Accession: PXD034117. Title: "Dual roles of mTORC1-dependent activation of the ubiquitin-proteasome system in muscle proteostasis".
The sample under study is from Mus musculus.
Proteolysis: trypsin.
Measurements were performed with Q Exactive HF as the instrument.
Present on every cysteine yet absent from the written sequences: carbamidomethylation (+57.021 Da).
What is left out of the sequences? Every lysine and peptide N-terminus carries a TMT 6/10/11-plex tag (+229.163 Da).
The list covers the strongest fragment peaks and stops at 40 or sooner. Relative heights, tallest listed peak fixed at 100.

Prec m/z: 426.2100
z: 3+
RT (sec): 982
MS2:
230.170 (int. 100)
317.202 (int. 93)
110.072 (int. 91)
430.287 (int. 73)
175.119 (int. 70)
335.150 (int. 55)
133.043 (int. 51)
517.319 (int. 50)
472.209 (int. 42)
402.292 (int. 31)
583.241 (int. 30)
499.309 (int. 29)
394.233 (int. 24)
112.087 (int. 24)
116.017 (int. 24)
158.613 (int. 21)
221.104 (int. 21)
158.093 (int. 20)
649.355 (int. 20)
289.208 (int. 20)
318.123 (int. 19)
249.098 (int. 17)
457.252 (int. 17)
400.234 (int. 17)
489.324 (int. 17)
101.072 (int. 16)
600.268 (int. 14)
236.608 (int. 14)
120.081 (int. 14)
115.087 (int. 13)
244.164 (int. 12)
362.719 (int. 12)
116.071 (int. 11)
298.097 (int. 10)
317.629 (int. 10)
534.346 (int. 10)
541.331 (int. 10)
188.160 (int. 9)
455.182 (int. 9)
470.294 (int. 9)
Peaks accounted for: y1 at 175.12, y2 at 335.15, y3 at 472.21, y3++ at 236.61, y4 at 600.27, b1 at 317.20, b2 at 430.29, b3 at 517.32, y1-NH3 at 158.09, y2-NH3 at 318.12, y3-NH3 at 455.18, y4-NH3 at 583.24, b3-H2O at 499.31, a1 at 289.21, a2 at 402.29, a3 at 489.32, HC internal at 298.10, immonium Q at 101.07, immonium H at 110.07, immonium R-NH3 at 112.09, immonium C(cam) at 133.04, whole tag at 230.17
Shortlist:
1. SLSCQHCR [99%]
Modified residues: only the fixed ones
Monoisotopic mass: 1275.6015 Da
Precursor error: +5.2 ppm
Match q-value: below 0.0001
Protein match: TNF receptor-associated factor 2 (Traf2, P39429)
Residues: 160-167